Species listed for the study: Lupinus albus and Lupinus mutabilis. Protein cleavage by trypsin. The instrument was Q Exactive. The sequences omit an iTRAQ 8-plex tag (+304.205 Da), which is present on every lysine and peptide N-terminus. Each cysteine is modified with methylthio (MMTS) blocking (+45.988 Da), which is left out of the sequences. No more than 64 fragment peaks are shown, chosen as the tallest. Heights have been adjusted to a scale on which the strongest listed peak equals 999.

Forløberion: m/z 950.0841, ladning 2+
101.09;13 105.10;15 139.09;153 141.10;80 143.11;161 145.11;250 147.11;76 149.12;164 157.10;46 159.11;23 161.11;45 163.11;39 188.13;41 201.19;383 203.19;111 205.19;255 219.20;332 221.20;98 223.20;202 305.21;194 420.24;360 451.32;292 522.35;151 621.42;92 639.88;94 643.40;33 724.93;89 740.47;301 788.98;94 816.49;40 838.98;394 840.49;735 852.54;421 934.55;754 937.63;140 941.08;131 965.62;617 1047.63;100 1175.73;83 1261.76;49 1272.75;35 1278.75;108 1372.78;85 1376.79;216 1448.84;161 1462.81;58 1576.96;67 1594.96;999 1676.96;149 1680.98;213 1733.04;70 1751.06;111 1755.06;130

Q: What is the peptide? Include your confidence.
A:
* DKIPSEVAK 0.99

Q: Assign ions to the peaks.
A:
934.55,y6
965.62,b3
852.54,b2
420.24,b1
740.47,y8++
451.32,y1
305.21,whole tag
1448.84,b8
522.35,y2
937.63,a3
941.08,p-H2O++
1278.75,b6
1047.63,y7
639.88,b6++
621.42,y3
724.93,b8++

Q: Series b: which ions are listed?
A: b1, b2, b3, b6 and b8.

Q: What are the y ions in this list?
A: y1, y2, y3, y6, y7 and y8.

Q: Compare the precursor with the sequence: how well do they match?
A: The m/z calculates to 950.0875, so the error is -3.6 ppm.

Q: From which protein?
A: Heat shock 70 kDa protein, mitochondrial (Lalb_Chr18g0060311, A0A6A4NS75, Lupinus albus), residues 600 to 608 (shared; other genes: 2).